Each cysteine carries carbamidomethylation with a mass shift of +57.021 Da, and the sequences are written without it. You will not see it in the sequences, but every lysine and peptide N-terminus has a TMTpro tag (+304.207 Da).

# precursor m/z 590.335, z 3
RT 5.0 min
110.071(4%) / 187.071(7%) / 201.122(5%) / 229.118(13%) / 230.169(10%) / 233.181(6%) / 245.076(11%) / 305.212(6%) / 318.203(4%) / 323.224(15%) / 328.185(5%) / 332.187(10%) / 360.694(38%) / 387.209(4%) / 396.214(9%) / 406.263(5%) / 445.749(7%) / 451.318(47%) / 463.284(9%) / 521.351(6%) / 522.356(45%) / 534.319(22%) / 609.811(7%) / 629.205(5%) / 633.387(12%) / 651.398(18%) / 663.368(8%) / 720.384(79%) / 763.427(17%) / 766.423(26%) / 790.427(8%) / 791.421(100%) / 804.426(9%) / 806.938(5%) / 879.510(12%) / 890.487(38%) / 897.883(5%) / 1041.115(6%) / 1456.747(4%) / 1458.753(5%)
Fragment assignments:
451.318	y1 +K
522.356	y2 +A
651.398	y3 +E
766.423	y4 +D
879.510	y5 +L
406.263	b1 +T
463.284	b2 +G
534.319	b3 +A
663.368	b4 +E
720.384	b5 +G
791.421	b6 +A
890.487	b7 +V
633.387	y3-H2O
763.427	a6
187.071	internal EG
201.122	internal LD-CO
229.118	internal LD
245.076	internal DE
328.185	internal VLD
305.212	intact tag
Top candidate: TGAEGAVLDEAK
Confidence: confident, 99%
Runners-up: none in contention
PTMs: only the fixed ones; Calculated monoisotopic mass: 1767.9864 Da; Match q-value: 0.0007; Neutral mass: 1767.983 Da

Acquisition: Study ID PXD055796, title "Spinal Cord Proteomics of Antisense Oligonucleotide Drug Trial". The sample was sourced from Homo sapiens. The sample: run type: fraction series; material: spinal cord tissue; extract: high-pH reversed-phase peptide fraction; fraction: 56. Protease for the digest: trypsin. Recorded with HCD fragmentation (instrument: Orbitrap Astral).